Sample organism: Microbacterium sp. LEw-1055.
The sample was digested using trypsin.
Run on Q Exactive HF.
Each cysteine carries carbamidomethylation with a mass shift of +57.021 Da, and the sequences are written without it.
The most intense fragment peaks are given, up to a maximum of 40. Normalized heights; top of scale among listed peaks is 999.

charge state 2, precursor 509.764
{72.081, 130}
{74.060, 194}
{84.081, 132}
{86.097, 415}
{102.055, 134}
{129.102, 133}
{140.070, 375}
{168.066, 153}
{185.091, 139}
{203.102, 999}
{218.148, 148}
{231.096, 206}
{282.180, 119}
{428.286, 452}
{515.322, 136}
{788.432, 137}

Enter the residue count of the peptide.
9 residues in total.

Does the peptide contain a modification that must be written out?
None to report.

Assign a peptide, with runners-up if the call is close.
TESWSPLAK
Estimated probability: 0.99

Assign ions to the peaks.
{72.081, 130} ?
{74.060, 194} a1
{84.081, 132} Imm-K-NH3
{86.097, 415} Imm-L/I
{102.055, 134} Imm-E
{129.102, 133} y1-H2O
{140.070, 375} ?
{168.066, 153} ?
{185.091, 139} internal SP
{203.102, 999} a2
{218.148, 148} y2
{231.096, 206} b2
{282.180, 119} internal PLA
{428.286, 452} y4
{515.322, 136} y5
{788.432, 137} y7